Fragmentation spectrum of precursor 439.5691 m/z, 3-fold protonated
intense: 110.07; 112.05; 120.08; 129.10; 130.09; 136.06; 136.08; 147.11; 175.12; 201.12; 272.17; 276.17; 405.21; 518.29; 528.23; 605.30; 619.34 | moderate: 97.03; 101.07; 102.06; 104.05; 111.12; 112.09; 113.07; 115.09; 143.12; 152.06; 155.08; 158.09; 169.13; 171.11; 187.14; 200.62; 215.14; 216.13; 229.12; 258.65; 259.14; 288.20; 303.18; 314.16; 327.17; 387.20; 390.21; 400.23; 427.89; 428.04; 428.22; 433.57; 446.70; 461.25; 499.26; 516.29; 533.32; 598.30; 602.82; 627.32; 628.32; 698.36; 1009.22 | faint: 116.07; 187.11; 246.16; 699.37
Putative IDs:
#1 DLRNQATIETR, probability 99%
Modifications: none; Molecular formula: C53H93N19O20; Error: +0.8 ppm; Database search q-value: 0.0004; Protein: Parvulin-like PPIase (CCNA_01759, A0A0H3C8Y4); Location: 439-449; Neutral mass: 1315.685 Da; Order not fixed by the main ion series: D1-L2, R3-N4
Labelled peaks: 101.07 is Imm-Q | 102.06 is Imm-E | 112.09 is Imm-R-17 | 158.09 is y1-17 | 175.12 is y1 | 201.12 is a2 | 229.12 is b2 | 259.14 is y2-17 | 276.17 is y2 | 314.16 is b5(2+) | 387.20 is y3-18 | 405.21 is y3 | 433.57 is parent-18(3+) | 499.26 is b4 | 518.29 is y4 | 619.34 is y5 | 627.32 is b5 | 698.36 is b6

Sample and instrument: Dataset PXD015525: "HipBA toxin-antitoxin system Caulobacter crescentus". Organism(s): Caulobacter vibrioides NA1000. Conditions of this sample: strain: NA1000; material: cells; genotype: wild type; time: exponential phase; medium: PYE; extract: SCX fraction, IMAC phosphopeptide enrichment. Digest: trypsin. The measurements used Q Exactive as the mass spectrometer and HCD for fragmentation.